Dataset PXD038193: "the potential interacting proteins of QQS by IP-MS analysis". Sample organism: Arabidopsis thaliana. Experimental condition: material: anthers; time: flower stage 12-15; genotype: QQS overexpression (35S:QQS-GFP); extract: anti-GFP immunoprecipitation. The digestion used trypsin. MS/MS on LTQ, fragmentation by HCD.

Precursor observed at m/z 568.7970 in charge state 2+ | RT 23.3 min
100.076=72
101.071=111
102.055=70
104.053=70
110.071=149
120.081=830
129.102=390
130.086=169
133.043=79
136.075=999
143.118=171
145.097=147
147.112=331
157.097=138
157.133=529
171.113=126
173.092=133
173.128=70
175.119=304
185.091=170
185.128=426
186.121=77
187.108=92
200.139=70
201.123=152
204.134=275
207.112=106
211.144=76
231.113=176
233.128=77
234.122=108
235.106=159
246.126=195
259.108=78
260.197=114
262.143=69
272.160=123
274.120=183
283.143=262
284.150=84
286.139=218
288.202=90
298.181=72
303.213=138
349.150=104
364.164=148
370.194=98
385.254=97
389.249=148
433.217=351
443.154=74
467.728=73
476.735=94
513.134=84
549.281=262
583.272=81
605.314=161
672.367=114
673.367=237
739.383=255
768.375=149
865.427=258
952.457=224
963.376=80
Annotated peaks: 147.11 [y1]; 260.20 [y2]; 605.31 [y5]; 768.38 [y6]; 865.43 [y7]; 433.22 [y7^2]; 952.46 [y8]; 476.74 [y8^2]; 185.13 [b2]; 272.16 [b3]; 129.10 [y1-H2O]; 130.09 [y1-NH3]; 467.73 [y8-H2O^2]; 157.13 [a2]; 102.06 [imm. E]; 136.08 [imm. Y]
ID: ALSPYSEELK, probability 99%
Modified residues: none
Mass error: +2.9 ppm
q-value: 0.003